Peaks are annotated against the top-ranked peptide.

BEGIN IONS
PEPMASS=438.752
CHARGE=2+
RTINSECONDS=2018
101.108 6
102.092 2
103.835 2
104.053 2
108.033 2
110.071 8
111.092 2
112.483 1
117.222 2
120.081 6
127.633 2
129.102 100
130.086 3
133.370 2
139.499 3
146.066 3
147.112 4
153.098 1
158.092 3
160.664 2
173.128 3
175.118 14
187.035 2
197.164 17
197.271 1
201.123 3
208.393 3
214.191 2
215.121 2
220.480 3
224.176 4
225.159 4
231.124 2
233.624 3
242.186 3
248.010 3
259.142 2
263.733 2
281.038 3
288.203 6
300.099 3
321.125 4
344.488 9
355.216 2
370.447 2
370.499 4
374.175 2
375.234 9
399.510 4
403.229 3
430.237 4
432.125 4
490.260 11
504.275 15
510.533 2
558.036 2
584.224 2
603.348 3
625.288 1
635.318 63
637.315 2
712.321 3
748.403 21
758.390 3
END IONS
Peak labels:
101.108 a1+
104.053 imm(M)
158.092 y1-NH3+
175.118 y1+
214.191 a2+
224.176 b2-H2O+
225.159 b2-NH3+
242.186 b2+
259.142 y2-NH3+
355.216 b3-H2O+
374.175 internal-LME
375.234 y3+
430.237 parent-NH3++
504.275 y4+
635.318 y5+
748.403 y6+
Ranked matches:
#1 KLMEVTR (confidence 0.99)
PTMs: none | Formula: C37H69N11O11S | Theoretical neutral mass: 875.4899 Da | Explained intensity: 37% | Backbone bonds with an ion: 5 of 6

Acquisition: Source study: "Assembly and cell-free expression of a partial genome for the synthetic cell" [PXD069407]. Experimental condition: material: cell-free expression reaction (PURE system); time: 16 h at 37 °C; extract: tryptic digest. Digestion: trypsin. MS/MS acquired on Q Exactive.